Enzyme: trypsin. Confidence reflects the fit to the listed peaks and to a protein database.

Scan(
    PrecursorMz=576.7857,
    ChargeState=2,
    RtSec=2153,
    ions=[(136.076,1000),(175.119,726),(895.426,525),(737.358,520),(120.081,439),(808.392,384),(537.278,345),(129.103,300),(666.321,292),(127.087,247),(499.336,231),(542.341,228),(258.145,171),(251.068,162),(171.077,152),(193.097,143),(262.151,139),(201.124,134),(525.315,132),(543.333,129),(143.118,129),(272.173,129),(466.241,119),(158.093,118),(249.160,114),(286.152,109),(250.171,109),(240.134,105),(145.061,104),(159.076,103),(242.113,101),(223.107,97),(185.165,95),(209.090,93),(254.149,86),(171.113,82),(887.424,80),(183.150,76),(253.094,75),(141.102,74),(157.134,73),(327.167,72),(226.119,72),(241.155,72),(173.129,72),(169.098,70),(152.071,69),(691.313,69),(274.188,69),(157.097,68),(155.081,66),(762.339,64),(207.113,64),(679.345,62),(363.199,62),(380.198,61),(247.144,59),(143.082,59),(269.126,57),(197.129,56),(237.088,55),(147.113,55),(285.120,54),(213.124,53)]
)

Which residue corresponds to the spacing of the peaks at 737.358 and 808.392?
The interval measures 71.034 and matches alanine (A), residue mass 71.037.

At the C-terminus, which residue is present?
That is arginine (R).

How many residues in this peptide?
It has 11 residues.

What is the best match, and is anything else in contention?
SGLSAAEAYQR, 0.99

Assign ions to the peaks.
y1 +R at 175.119, y3 +YQ at 466.241, y4 +A at 537.278, y5 +E at 666.321, y6 +A at 737.358, y7 +A at 808.392, y8 +S at 895.426, b2 +SG at 145.061, b3 +L at 258.145, y1-NH3 at 158.093, y2-NH3 at 286.152, b3-H2O at 240.134, b4-H2O at 327.167, int(AA) at 143.082, int(GL-CO) at 143.118, int(SA) at 159.076, int(GL) at 171.113, int(LS-CO) at 173.129, int(LS) at 201.124, Y immonium at 136.076

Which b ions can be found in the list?
b2 and b3.

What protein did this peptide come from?
Malate dehydrogenase (PTSG_05672, F2UBW2, Salpingoeca rosetta), residues 155 to 165.

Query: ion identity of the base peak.
What appears at m/z 136.076 is Y immonium, namely the immonium ion of tyrosine.